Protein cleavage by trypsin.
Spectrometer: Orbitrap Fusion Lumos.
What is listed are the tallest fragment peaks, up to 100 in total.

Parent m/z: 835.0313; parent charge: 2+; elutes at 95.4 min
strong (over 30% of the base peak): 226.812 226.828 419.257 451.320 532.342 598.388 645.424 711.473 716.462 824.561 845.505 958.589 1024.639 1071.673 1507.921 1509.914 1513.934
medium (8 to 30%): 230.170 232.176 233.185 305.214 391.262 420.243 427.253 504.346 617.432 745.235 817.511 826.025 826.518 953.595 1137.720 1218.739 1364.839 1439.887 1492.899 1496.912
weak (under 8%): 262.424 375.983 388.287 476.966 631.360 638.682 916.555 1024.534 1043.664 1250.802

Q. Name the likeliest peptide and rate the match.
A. [TMTpro]-NLIAELLFK[TMTpro]
Est. probability: 0.99

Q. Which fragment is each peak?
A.
mz,ion
451.320,y1
598.388,y2
711.473,y3
824.561,y4
953.595,y5
1024.639,y6
1137.720,y7
1250.802,y8
419.257,b1
532.342,b2
645.424,b3
716.462,b4
845.505,b5
958.589,b6
1071.673,b7
1218.739,b8
391.262,a1
504.346,a2
617.432,a3
817.511,a5
826.025,parent-H2O++
826.518,parent-NH3++
427.253,int(LIAE)
305.214,intact tag

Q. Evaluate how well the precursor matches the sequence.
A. The calculated m/z equals 835.0308; accordingly, the error equals +0.6 ppm.

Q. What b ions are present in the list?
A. b1, b2, b3, b4, b5, b6, b7 and b8.

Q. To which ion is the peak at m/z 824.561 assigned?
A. That's y4 at m/z 824.561, in other words the last 4 residues (LLFK), charge 1+.

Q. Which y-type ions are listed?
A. y1, y2, y3, y4, y5, y6, y7 and y8.